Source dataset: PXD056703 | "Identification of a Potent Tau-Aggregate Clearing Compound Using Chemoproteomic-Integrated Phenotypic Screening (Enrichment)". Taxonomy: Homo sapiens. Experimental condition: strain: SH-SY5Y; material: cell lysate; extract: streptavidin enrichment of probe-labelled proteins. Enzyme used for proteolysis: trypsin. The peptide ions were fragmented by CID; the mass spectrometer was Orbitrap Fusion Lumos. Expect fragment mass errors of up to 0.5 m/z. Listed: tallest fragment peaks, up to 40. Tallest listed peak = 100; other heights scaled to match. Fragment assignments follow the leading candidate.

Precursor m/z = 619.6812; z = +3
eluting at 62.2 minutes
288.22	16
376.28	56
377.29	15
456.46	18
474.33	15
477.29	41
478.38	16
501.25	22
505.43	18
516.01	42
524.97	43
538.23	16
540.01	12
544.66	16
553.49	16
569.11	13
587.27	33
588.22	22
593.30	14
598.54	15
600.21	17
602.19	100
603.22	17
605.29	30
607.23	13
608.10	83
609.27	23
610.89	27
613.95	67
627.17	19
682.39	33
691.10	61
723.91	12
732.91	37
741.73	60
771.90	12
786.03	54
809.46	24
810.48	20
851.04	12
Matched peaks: 376.28 -> y1; 377.29 -> y1 M+1; 474.33 -> b7^2; 477.29 -> y2; 478.38 -> y2 M+1; 516.01 -> b8-H2O^2; 524.97 -> b8^2; 553.49 -> b9^2; 605.29 -> y3; 613.95 -> p-H2O^3; 627.17 -> b10^2; 691.10 -> b11^2; 741.73 -> b12^2; 809.46 -> y5
Candidate sequences:
#1 K[TMT6plex]AGSTSWTGFQTK[TMT6plex], 0.60
#2 [TMT6plex]-KAGSTSWTGFQTK[TMT6plex], 0.20
The site of the modification is ambiguous.
Measured neutral mass: 1856.022 Da